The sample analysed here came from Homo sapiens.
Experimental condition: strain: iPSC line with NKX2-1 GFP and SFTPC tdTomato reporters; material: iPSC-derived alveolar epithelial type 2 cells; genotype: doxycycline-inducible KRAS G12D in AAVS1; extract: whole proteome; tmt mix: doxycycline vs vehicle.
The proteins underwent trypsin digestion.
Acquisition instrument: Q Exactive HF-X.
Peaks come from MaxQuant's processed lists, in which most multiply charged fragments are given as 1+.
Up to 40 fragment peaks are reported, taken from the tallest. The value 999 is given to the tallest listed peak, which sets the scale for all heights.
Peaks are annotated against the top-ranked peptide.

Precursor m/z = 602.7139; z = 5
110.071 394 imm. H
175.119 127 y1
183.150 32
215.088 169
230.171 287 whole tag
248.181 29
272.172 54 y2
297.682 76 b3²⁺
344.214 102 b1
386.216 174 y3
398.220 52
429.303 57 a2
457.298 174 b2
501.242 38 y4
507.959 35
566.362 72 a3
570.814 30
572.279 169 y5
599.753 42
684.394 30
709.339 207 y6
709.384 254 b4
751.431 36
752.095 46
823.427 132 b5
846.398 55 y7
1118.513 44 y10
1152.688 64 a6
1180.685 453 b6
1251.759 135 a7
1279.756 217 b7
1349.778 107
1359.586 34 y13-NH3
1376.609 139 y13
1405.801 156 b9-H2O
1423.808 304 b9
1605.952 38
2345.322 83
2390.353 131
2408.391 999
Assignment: [+229.1629]-NIHDNK[+229.1629]VSGPLSGNSANHHADNPR
Posterior probability: 99%
Modified residues: a TMT 6/10/11-plex tag on the N-terminus and a TMT 6/10/11-plex tag on K6
Calculated monoisotopic mass: 3008.5331 Da
Error: +0.0 ppm
Matched intensity: 68%
Bond coverage: 17 of 23
Source protein: Nipped-B-like protein (NIPBL, Q6KC79)
Protein positions: 217-240
Neutral mass: 3008.533 Da